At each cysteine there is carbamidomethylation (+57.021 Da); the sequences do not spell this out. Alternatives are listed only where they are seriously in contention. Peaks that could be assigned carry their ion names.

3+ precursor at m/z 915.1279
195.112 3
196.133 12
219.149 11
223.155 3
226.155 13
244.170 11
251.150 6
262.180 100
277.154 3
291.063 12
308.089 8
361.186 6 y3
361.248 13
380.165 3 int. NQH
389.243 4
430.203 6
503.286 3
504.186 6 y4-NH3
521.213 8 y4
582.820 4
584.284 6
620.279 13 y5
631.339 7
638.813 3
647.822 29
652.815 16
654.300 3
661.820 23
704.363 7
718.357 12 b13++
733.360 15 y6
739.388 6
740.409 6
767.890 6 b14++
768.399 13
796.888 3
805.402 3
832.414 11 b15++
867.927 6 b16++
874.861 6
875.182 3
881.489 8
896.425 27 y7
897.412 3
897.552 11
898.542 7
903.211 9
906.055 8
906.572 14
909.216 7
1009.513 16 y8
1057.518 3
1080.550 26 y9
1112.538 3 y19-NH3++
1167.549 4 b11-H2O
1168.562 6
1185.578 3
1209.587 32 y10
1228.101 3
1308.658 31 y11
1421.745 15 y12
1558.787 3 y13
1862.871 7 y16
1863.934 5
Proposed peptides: {"AAFVNQHLCGSHLVEALYLVCGER": "strong, 90%"}
Mods: only the fixed ones
Monoisotopic mass: 2742.3370 Da
Error: +9.0 ppm
Precursor neutral mass: 2742.362 Da
Residues the ladder does not order: A1-L8, C9-S11, G22-R24

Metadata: Species: Homo sapiens. Recorded for this sample: strain: primary adipose-derived stem cells; medium: StemPro E8 serum- and albumin-free medium; time: 24 h preconditioning; method: nanoUPLC C18 reversed phase, Q Exactive Plus, positive mode, label-free. For these spectra the fragmentation method was HCD.